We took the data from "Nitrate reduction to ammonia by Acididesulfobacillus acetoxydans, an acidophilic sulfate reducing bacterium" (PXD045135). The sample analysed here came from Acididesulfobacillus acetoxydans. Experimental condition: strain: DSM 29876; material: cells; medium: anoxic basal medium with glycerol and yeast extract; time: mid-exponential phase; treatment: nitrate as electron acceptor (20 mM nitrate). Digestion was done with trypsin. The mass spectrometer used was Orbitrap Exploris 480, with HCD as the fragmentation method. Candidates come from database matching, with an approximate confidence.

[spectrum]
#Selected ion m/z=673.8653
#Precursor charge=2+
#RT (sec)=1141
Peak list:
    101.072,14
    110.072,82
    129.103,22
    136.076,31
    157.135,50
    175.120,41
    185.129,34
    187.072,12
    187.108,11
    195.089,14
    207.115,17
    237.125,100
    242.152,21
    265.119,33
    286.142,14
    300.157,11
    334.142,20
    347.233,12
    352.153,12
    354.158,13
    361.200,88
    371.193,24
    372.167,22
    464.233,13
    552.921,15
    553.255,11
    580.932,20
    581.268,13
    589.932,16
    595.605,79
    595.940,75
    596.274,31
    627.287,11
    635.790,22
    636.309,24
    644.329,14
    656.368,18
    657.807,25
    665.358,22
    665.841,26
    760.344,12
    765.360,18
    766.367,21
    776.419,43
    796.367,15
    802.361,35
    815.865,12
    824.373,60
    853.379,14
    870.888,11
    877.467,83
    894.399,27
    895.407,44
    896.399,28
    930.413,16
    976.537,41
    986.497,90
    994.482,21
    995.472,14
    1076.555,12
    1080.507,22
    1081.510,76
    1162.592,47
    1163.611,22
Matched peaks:
m/z 347.233: y3 +LSK
m/z 776.419: y8
m/z 877.467: y9 +T
m/z 976.537: y10 +V
m/z 1162.592: y12 +GE
m/z 185.129: b2 +AL
m/z 242.152: b3 +G
m/z 371.193: b4 +E
m/z 129.103: y1-18
m/z 157.135: a2
m/z 665.358: parent-17^2+
Likeliest peptide: ALGEVTGDSAVLSK (high, 90%)
Formula: C57H99N15O22 | Explained intensity: 21% | Bond coverage: 6 of 13 | Protein match: ATP-dependent helicase/nuclease subunit A (addA, A0A8S0XXK1) | Position in protein: 1080-1093 | Taxon: Acididesulfobacillus acetoxydans | Measured neutral mass: 1345.716 Da
Looks chimeric with: TYSVEETASAMR (2+), giving y1 175.120, b2 265.119, b3 352.153, y4 464.233, y7 765.360, y8 894.399, y10 1080.507